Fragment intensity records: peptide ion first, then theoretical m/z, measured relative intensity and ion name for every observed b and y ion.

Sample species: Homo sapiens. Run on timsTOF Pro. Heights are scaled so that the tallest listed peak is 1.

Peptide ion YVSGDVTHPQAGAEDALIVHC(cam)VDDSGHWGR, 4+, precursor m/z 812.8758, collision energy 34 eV
263.139,0.639 <b_2>
418.220,0.582 <y_3>
555.279,0.131 <y_4>
578.275,0.493 <b_11^2>
594.746,0.221 <y_10^2>
663.276,0.573 <y_11^2>
699.332,0.146 <y_6>
814.359,0.301 <y_7>
825.894,0.164 <y_14^2>
861.412,1.000 <y_15^2>
929.386,0.099 <y_8>
1028.454,0.052 <y_9>
1047.477,0.211 <y_19^2>
1147.024,0.610 <y_21^2>
1188.485,0.202 <y_10>
1325.544,0.155 <y_11>

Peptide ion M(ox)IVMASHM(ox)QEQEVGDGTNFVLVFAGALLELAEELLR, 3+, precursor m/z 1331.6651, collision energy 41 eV
288.203,0.653 <y_2>
401.287,0.714 <y_3>
530.330,0.342 <y_4>
562.273,0.148 <b_5>
649.305,0.367 <b_6>
659.372,0.373 <y_5>
730.409,1.000 <y_6>
772.938,0.403 <y_14^2>
773.839,0.505 <b_13^2>
843.493,0.332 <y_7>
879.014,0.224 <y_16^2>
938.897,0.515 <b_17^2>
972.536,0.740 <y_8>
995.919,0.500 <b_18^2>
1059.104,0.510 <y_19^2>
1061.458,0.255 <b_9>
1069.453,0.173 <b_19^2>
1085.620,0.643 <y_9>
1118.987,0.449 <b_20^2>
1138.138,0.403 <y_21^2>
1175.529,0.602 <b_21^2>
1190.500,0.224 <b_10>
1195.652,0.291 <y_22^2>
1198.704,0.275 <y_10>
1225.063,0.449 <b_22^2>
1269.741,0.271 <y_11>
1298.598,0.250 <b_23^2>
1318.559,0.311 <b_11>
1326.763,0.199 <y_12>
1334.116,0.347 <b_24^2>
1362.627,0.408 <b_25^2>
1397.800,0.459 <y_13>
1398.146,0.352 <b_26^2>
1447.601,0.362 <b_12>
1454.688,0.224 <b_27^2>
1544.868,0.454 <y_14>
1546.670,0.408 <b_13>
1575.751,0.566 <b_29^2>

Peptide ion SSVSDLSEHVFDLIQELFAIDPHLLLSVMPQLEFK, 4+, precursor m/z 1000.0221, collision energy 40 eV
423.224,0.370 <y_3>
589.283,0.306 <b_6>
652.868,0.064 <y_11^2>
708.836,0.480 <b_13^2>
761.419,0.387 <y_6>
765.378,1.000 <b_14^2>
829.407,0.387 <b_15^2>
892.460,0.422 <y_7>
940.521,0.515 <y_16^2>
976.040,0.387 <y_17^2>
991.528,0.364 <y_8>
1024.005,0.491 <b_18^2>
1049.574,0.289 <y_18^2>
1106.116,0.318 <y_19^2>
1188.553,0.191 <b_11>
1234.667,0.341 <y_21^2>